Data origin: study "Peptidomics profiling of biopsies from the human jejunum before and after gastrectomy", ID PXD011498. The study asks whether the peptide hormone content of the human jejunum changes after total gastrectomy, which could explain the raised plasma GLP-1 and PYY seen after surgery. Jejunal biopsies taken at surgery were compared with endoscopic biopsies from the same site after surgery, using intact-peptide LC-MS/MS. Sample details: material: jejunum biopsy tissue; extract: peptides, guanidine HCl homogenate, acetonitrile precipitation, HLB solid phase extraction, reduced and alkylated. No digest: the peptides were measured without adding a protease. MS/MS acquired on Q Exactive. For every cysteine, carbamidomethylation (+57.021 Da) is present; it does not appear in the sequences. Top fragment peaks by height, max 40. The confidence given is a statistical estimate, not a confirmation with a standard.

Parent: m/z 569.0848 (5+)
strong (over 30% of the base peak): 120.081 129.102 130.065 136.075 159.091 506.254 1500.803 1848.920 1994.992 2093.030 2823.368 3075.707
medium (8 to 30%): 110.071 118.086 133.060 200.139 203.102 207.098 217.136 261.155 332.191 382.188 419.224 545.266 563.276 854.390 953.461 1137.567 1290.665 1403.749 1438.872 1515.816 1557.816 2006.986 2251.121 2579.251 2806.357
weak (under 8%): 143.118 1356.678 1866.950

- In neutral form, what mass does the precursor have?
  Applying (m/z − 1.00728) × 5 yields 2840.388 Da.

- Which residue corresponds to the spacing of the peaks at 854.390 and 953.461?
  Observed 99.071, residue mass 99.068, matched to valine (V).

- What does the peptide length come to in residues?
  A total of 24 residues.

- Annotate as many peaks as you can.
  133.060 [y1]; 261.155 [y2]; 332.191 [y3]; 419.224 [y4]; 506.254 [y5]; 563.276 [y6]; 1137.567 [y20 2+]; 382.188 [b3]; 854.390 [b7]; 953.461 [b8]; 1356.678 [b11]; 2093.030 [b17]; 545.266 [y6-H2O]; 2579.251 [y22-H2O]; 217.136 [a2]; 200.139 [int AK]; 110.071 [Imm-H]; 120.081 [Imm-F]; 159.091 [Imm-W]

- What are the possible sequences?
  MLHWSQAVKFQKFQAFDWGSSAKN, high, 99%

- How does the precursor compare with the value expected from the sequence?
  Theory gives m/z 569.0844; the error is then +0.7 ppm.

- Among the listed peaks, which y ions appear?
  y1, y2, y3, y4, y5, y6 and y20.

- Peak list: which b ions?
  b3, b7, b8, b11 and b17.

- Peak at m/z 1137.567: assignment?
  You are looking at y20 2+ at m/z 1137.567, which corresponds to the last 20 residues (SQAVKFQKFQAFDWGSSAKN), charge 2+.